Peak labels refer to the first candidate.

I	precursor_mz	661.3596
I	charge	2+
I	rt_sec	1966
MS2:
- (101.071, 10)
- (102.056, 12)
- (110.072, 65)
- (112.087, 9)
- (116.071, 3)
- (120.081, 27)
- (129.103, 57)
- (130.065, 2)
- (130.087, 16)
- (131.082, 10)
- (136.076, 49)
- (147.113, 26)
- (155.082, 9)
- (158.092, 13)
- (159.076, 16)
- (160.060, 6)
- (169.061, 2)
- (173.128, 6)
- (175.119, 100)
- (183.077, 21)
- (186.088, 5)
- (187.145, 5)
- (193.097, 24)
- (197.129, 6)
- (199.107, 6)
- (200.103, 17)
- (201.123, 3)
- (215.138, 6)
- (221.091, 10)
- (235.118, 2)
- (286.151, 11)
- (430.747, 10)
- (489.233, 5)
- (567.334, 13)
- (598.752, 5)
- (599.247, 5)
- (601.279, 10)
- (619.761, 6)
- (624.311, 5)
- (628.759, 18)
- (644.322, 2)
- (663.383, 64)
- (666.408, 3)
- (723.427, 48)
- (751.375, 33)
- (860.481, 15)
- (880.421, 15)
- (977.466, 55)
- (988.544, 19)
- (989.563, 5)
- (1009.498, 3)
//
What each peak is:
* 175.119 = y1+ +R
* 567.334 = y5+
* 666.408 = y6+ +V
* 723.427 = y7+ +G
* 860.481 = y8+ +H
* 430.747 = y8++
* 988.544 = y10+ +GA
* 221.091 = b2+ +GY
* 158.092 = y1-NH3+
* 193.097 = a2+
* 110.072 = immonium H
* 112.087 = immonium R-NH3
* 136.076 = immonium Y
Call: GYIGAHGVAALHR
Estimated confidence: high
Could also be: none in contention
PTMs: none; Elemental formula: C59H92N20O15; Monoisotopic mass: 1320.7051 Da; Intensity explained: 42%; Order taken from the database: G1-Y2, G4-A5, A9-H12

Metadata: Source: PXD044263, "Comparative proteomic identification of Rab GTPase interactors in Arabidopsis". Source species: Arabidopsis thaliana. Recorded for this sample: strain: Col-0; material: roots; treatment: naphthyl acetic acid; dose: 5 µM; time: 3 days after treatment (17 days growth); medium: 0.3x Murashige and Skoog, 1% sucrose, liquid; extract: anti-GFP co-immunoprecipitation of crosslinked microsomes. The proteins had been digested by trypsin. Acquired on Q Exactive.